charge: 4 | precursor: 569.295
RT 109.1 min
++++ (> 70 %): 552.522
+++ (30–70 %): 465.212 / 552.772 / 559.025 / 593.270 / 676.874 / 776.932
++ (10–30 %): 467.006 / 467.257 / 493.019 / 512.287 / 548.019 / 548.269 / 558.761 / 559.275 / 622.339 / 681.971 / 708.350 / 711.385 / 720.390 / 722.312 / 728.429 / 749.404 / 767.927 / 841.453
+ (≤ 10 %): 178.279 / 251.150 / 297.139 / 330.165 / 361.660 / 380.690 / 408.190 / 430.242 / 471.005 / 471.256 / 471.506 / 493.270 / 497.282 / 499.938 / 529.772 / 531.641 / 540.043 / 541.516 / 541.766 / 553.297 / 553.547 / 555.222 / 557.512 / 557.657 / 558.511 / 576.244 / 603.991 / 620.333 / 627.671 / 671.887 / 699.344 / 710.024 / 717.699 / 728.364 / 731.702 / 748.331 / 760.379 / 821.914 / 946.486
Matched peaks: 408.190 = y3 +NM(+15.99)K, 465.212 = y4 +G, 593.270 = y5 +Q, 297.139 = y5^2, 722.312 = y6 +E, 361.660 = y6^2, 708.350 = y13^2, 821.914 = y15^2 +NL, 430.242 = b8^2, 620.333 = b12^2, 676.874 = b13^2 +L, 720.390 = b14^2 +S, 776.932 = b15^2 +L, 841.453 = b16^2 +E, 603.991 = b17^3 +Q, 710.024 = b20^3 +GNM(+15.99), 576.244 = y5-NH3, 559.275 = y10-NH3^2, 699.344 = y13-H2O^2, 711.385 = b14-H2O^2, 767.927 = b15-H2O^2, 553.297 = precursor-CH4SO^4, 330.165 = internal SLE, 553.547 = precursor-CH4SO^4 13C
Proposed sequence: ARGSIFNLGSHVLSLEQGNM(+15.99)K, 99%
Modified residues: oxidation on M20
Chemical formula: C97H160N30O31S
Explained intensity: 41%
Cleavages seen: 10 of 20
Protein match: Pregnancy zone protein (Pzp, Q61838)
Residues: 500-520
Taxon: Mus musculus
Precursor neutral mass: 2273.151 Da
Order taken from the database: A1-F6, N7-L8, G9-V12, N19-M20

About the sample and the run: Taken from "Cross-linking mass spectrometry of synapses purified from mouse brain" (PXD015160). In terms of species, the sample is from Mus musculus. Recorded for this sample: material: hippocampal synaptosomes; treatment: DSSO cross-linking. Protein digestion was performed with trypsin. Instrument = LTQ Orbitrap; fragmentation = CID.